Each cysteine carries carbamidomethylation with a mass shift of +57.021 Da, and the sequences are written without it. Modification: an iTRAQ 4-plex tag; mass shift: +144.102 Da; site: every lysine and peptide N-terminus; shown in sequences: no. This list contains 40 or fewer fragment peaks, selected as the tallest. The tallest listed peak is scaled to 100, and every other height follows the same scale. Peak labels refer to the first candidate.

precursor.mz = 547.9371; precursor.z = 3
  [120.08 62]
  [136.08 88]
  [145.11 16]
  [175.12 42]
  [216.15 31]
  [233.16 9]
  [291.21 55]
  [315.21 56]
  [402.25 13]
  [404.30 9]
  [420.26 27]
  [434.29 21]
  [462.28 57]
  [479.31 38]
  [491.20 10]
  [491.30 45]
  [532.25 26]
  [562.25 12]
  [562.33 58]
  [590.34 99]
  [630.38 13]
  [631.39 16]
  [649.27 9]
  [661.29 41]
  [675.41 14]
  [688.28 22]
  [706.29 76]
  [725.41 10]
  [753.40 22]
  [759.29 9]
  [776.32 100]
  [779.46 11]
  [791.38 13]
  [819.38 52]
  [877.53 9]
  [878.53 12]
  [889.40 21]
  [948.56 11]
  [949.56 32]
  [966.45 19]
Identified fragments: 175.12 (y1 +R) | 532.25 (y4 +NQD) | 661.29 (y5 +E) | 776.32 (y6 +D) | 889.40 (y7 +I) | 216.15 (b1 +A) | 315.21 (b2 +V) | 462.28 (b3 +F) | 590.34 (b4 +Q) | 753.40 (b5 +Y) | 759.29 (y6-17) | 434.29 (a3) | 725.41 (a5) | 120.08 (Imm-F) | 136.08 (Imm-Y) | 145.11 (intact tag)
Sequence: AVFQYIDENQDR [very high]
Mods: only the fixed ones; Calculated mass: 1640.7916 Da; Mass error: -1.3 ppm; Protein's organism: Mus musculus; Order not shown by the fragments: N9-D11

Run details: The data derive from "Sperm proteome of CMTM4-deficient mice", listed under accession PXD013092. The sample analysed here came from Mus musculus. Sample conditions: material: sperm; itraq mix: Cmtm4 knockout and wild type. Cleaved with trypsin. The instrument in this experiment was Q Exactive.